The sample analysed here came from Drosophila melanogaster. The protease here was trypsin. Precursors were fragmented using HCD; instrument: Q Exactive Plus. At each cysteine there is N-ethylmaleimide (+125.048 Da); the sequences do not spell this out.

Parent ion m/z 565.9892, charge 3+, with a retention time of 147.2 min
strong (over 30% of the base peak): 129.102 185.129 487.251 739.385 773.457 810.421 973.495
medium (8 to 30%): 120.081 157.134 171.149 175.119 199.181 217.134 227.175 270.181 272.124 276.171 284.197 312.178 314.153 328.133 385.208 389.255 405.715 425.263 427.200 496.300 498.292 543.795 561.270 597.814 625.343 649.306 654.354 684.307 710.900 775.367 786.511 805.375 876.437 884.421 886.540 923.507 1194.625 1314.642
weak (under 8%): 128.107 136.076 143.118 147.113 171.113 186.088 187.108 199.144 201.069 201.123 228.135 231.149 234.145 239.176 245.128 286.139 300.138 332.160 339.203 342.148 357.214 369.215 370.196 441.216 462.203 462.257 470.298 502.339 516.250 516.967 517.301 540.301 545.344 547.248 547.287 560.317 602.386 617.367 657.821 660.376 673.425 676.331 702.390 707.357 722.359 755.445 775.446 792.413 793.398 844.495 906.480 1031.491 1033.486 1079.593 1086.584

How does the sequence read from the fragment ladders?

Precursor (3+) at m/z 565.9892: neutral mass 1694.946 Da.

For the y series, read from the C-terminus and start from water plus a proton (19.018):
y1 175.119: +156.101 = R
y2 312.178: +137.059 = H
y3 425.263: +113.085 = L/I
y4 496.300: +71.037 = A
y5 625.343: +129.043 = E
y6 739.385: +114.042 = N
y7 810.421: +71.036 = A
y8 923.507: +113.086 = L/I
y 1079.593: +156.086 = a gap (could be R, or G + V, in either order)
y 1194.625: +115.032 = D
Difference between MH+ and the last y ion: 501.33 = an unresolved gap

b series, reading in from the N-terminus, initial value a proton (1.007):
b2 276.171: +275.164 = a gap (could be F + K, in either order)
b3 389.255: +113.084 = L/I
b4 502.339: +113.084 = L/I
b5 617.367: +115.028 = D
b 773.457: +156.090 = a gap (could be R, or G + V, in either order)
b 886.540: +113.083 = L/I

Partial sequence: <275.164>LLD<156.090>LANEALHR. L = Leu or Ile.

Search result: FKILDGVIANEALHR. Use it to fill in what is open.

The gap of 275.164 is FK, calculated 275.163.
The gap of 156.090 is GV, calculated 156.090.
Peptide mass: 1694.947 Da (calculated).

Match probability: 0.99
Fragment assignments: y1 (175.119) | y2 (312.178) | y3 (425.263) | y4 (496.300) | y5 (625.343) | y6 (739.385) | y6 2+ (370.196) | y7 (810.421) | y7 2+ (405.715) | y8 (923.507) | y8 2+ (462.257) | y10 (1079.593) | y10 2+ (540.301) | y11 (1194.625) | y11 2+ (597.814) | y12 2+ (654.354) | y13 2+ (710.900) | y14 3+ (516.967) | b2 (276.171) | b3 (389.255) | b4 (502.339) | b5 (617.367) | b7 (773.457) | b8 (886.540) | y6-NH3 (722.359) | y7-H2O (792.413) | y7-NH3 (793.398) | y8-NH3 (906.480) | y13-NH3 2+ (702.390) | b7-H2O (755.445) | precursor-NH3 3+ (560.317) | int. GVI (270.181) | int. DGV (272.124) | int. LDG (286.139) | int. LDGV (385.208) | int. KILD (470.298) | immonium F (120.081) | y14 3+ M+1 (517.301)
Looks chimeric with: IAVVCIPSEDELKR/3 at m/z 566.30, with b2 (185.129) | b3 (284.197) | y4 (545.344) | y7 (876.437) | y8 (973.495) | y9 (1086.584) | y10 (1314.642)